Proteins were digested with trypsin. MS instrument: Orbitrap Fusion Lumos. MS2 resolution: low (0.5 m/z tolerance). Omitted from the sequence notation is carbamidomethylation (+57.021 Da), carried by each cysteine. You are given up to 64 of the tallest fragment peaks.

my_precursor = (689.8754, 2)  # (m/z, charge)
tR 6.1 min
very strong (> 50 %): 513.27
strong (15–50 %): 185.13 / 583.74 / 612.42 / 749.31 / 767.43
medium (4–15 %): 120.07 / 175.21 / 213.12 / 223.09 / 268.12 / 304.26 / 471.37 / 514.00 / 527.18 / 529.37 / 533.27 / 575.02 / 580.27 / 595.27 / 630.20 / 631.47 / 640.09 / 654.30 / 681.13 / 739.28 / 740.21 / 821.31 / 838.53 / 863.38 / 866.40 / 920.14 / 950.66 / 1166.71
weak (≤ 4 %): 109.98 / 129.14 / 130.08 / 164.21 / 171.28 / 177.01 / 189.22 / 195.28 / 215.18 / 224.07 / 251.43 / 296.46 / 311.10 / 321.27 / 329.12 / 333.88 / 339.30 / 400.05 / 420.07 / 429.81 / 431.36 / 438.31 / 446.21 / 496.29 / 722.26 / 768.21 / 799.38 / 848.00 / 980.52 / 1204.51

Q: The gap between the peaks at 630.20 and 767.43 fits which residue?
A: The spacing of 137.23 matches histidine (H), whose residue mass is 137.06.

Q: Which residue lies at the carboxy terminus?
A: Residue: arginine (R).

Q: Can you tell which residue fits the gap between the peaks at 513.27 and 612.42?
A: The separation is 99.15, consistent with valine (V) at residue mass 99.07.

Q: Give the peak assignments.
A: {"175.21": "y1", "513.27": "y4", "612.42": "y5", "863.38": "y7", "533.27": "y9 2+", "583.74": "y10 2+", "213.12": "b2", "630.20": "b6", "767.43": "b7", "866.40": "b8", "1204.51": "b11", "496.29": "y4-NH3", "595.27": "y5-NH3", "185.13": "a2", "749.31": "y6 or b7-H2O", "681.13": "precursor-H2O 2+", "109.98": "immonium H"}

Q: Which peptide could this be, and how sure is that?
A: VLTDSNHVPLQR
Confidence: firm
Competing matches: nothing close

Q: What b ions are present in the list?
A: b2, b6, b7, b8 and b11.

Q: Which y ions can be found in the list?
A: y1, y4, y5, y7, y9 and y10.

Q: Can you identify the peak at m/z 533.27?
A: The peak at m/z 533.27 is assigned to y9 2+, which represents the last 9 residues (DSNHVPLQR), charge 2+.